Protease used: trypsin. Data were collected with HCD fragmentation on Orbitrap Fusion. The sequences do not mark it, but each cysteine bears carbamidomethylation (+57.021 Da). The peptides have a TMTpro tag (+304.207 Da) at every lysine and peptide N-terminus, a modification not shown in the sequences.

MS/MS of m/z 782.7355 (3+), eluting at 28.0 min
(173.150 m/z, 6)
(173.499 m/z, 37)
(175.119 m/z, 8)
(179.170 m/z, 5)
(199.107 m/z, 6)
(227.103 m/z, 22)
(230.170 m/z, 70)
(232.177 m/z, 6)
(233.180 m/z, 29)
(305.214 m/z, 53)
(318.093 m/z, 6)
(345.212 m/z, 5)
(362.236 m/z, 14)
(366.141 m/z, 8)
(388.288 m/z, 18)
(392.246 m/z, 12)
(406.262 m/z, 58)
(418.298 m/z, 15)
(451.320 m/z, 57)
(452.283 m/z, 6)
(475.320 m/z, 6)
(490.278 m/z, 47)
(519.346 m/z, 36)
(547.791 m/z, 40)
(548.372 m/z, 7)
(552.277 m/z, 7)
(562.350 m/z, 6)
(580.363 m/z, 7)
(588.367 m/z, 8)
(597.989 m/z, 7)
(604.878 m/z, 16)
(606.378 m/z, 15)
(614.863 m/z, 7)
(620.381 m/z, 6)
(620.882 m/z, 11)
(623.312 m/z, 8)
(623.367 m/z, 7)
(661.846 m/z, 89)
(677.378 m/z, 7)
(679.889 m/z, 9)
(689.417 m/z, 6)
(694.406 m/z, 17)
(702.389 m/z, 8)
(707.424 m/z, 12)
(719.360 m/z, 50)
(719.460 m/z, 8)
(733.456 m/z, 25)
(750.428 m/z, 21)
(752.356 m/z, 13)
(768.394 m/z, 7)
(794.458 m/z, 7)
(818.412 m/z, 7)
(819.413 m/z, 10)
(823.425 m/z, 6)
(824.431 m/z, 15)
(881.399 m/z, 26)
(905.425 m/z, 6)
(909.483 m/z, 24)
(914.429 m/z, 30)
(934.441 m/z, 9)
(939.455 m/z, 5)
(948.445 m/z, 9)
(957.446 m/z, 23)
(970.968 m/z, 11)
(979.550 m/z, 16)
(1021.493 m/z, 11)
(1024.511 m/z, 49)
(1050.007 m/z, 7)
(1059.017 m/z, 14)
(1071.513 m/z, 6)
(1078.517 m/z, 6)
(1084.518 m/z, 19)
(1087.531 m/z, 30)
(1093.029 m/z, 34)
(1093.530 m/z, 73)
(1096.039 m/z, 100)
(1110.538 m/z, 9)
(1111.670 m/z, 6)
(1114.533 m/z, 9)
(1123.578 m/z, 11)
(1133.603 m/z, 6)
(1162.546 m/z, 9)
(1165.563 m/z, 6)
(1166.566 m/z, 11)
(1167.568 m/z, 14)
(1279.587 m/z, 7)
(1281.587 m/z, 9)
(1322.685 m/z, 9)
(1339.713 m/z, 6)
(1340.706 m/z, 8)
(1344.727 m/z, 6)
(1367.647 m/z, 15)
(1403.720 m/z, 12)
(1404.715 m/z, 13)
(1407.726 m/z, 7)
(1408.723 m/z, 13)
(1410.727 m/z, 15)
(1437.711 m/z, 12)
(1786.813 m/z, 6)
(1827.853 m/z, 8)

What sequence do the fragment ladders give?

Neutral mass 2345.185 Da (precursor m/z 782.7355, 3+).

y fragments, read from the C-terminus, starting with one water and one proton (19.018):
y1 451.320: +432.302 = K(+304.21)
y2 580.363: +129.043 = E
y3 694.406: +114.043 = N
y5 979.550: +285.144 = a gap that may be E + R, or V + W (this step gives no order)
y? 1322.685: +343.135 = residues left unassigned
y? 1437.711: +115.026 = D
y? 1827.853: +390.142 = residues left unassigned
MH+ exceeds the last y ion by 518.34, corresponding to a gap that may be L/I + T, after taking off the terminal +304.21 (this step gives no order)

b ions: N-terminus first, starting mass one proton (1.007):
b1 406.262: +405.255 = T with the terminal +304.21
b2 519.346: +113.084 = L/I
b3 606.378: +87.032 = S
b4 707.424: +101.046 = T
b5 794.458: +87.034 = S
b6 909.483: +115.025 = D
b7 1024.511: +115.028 = D
b8 1123.578: +99.067 = V
b10 1367.647: +244.069 = a gap that may be D + E, or M(+15.99) + P (this step gives no order)

These singly charged ions give only part of the sequence: TLSTSDDV[gap 244.069][gap 285.144]NEK. Leu and Ile weigh the same, so both are written L.

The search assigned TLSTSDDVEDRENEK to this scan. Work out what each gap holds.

The gap of 244.069 is ED, calculated 244.070.
The gap of 285.144 is RE, calculated 285.144.
The peptide's calculated mass is 2345.184 Da.

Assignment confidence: near certain
Fragment matches:
  661.846 y8^2
  406.262 b1
  451.320 y1
  305.214 tag ion
  719.360 y9^2
  1024.511 b7
  490.278 y5^2
  547.791 y6^2
  519.346 b2
  914.429 y13^2
  909.483 b6
  694.406 y3
  979.550 y5
  1367.647 b10
  606.378 b3
  1437.711 y9
  707.424 b4
  970.968 y14^2
  1123.578 b8
  1322.685 y8
  948.445 b14^2
  588.367 b3-18
  1827.853 y13
  580.363 y2
  794.458 b5
  677.378 y3-17
  689.417 b4-18
  905.425 y13-18^2
  318.093 internal-SDD
  562.350 y2-18